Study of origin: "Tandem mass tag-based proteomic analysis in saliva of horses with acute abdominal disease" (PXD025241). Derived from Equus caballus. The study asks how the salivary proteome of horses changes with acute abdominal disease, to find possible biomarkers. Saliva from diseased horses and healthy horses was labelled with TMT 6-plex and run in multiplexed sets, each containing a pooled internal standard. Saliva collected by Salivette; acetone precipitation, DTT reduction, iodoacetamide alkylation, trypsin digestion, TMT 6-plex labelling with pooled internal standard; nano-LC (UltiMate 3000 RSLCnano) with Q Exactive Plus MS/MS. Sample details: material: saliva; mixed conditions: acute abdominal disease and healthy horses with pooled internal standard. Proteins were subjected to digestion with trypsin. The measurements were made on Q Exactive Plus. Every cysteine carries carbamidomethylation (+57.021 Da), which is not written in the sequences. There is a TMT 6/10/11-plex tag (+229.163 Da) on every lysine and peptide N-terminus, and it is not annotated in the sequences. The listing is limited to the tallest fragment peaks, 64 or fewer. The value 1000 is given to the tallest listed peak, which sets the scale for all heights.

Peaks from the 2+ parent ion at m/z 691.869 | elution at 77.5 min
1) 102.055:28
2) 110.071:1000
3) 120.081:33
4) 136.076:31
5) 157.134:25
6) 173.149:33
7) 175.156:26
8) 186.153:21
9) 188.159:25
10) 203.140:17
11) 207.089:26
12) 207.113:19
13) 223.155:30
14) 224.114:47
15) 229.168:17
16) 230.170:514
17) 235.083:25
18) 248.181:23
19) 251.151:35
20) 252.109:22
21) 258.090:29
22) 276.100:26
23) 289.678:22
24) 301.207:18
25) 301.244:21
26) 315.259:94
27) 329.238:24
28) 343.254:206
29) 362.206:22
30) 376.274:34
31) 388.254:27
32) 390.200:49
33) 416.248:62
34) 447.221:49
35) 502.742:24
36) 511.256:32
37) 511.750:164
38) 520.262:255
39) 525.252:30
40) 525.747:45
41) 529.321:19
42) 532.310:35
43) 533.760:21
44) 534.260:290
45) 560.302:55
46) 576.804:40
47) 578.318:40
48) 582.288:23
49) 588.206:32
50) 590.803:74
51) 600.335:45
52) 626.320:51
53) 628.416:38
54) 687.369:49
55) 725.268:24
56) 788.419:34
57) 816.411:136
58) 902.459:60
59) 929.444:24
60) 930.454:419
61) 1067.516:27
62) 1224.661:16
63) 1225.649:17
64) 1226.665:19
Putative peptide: LPCSENHLAL (prob. 99%)
Mods: only the fixed ones
Formula: C57[13C]4H100N15[15N]O18S
Backbone bonds with an ion: 8 of 9
Taxon: Equus caballus
Precursor neutral mass: 1381.723 Da
Termini: one end was not made by the enzyme
Order not shown by the fragments: P2-C3
Identified fragments:
102.06  immonium E
110.07  immonium H
203.14  y2
223.16  int. HL-CO
224.11  int. NH-CO
230.17  tag ion
251.15  int. HL
252.11  int. NH
258.09  int. PC
315.26  a1
343.25  b1
525.25  b7-H2O²⁺
525.75  b7-NH3²⁺
534.26  b7²⁺
582.29  b8-NH3²⁺
588.21  int. PCSEN
590.80  b8²⁺
600.34  b3
626.32  b9²⁺
687.37  b4
725.27  int. PCSENH
788.42  a5
816.41  b5
902.46  a6
930.45  b6
1067.52  b7